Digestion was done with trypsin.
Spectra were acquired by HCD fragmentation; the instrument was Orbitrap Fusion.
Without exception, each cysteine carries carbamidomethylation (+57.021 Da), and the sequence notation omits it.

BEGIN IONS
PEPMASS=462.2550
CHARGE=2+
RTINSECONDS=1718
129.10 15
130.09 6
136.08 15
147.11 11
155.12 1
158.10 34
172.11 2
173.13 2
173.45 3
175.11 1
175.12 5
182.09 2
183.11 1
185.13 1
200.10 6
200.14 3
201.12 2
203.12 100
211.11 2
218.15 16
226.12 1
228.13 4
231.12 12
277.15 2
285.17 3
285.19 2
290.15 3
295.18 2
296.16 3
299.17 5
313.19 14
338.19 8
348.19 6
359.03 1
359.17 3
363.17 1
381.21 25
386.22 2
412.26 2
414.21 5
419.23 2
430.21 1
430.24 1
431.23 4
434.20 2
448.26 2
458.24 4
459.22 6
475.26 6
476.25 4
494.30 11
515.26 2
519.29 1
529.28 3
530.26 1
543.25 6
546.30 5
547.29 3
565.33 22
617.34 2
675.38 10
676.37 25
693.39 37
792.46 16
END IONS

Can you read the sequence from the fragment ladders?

The precursor is at m/z 462.2550, its charge is 2+, and its neutral mass is 922.495 Da.

For the y series, read from the C-terminus and start from water plus a proton (19.018):
y1 147.11: +128.09 = K
y2 218.15: +71.04 = A
y3 381.21: +163.06 = Y
y4 494.30: +113.09 = L/I
y5 565.33: +71.03 = A
y6 693.39: +128.06 = Q
y7 792.46: +99.07 = V
Last y ion to whole peptide (MH+): 131.04 = M

b ions read from the N-terminal end; the starting point is a proton (1.007):
b2 231.12: +230.11 = tentatively M + V, order unknown
b3 359.17: +128.05 = Q
b4 430.21: +71.04 = A

Spectrum assigned to MVQALYAK (calc. 922.495 Da). The masses do not tell L from I, so that choice is not read from the ladders.

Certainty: secure, 99%
Peak identities: {"129.10": "y1-H2O", "130.09": "y1-NH3", "136.08": "Y immonium", "147.11": "y1", "172.11": "int(QA-CO)", "185.13": "int(AL)", "200.10": "int(QA)", "200.14": "y2-H2O", "201.12": "y2-NH3", "203.12": "a2", "218.15": "y2", "228.13": "int(VQ)", "231.12": "b2", "277.15": "int(LY)", "299.17": "int(VQA)", "313.19": "int(QAL)", "348.19": "int(ALY)", "359.17": "b3", "381.21": "y3", "412.26": "int(VQAL)", "419.23": "int(ALYA)", "430.21": "b4", "476.25": "int(QALY)", "494.30": "y4", "565.33": "y5", "676.37": "y6-NH3", "693.39": "y6", "792.46": "y7"}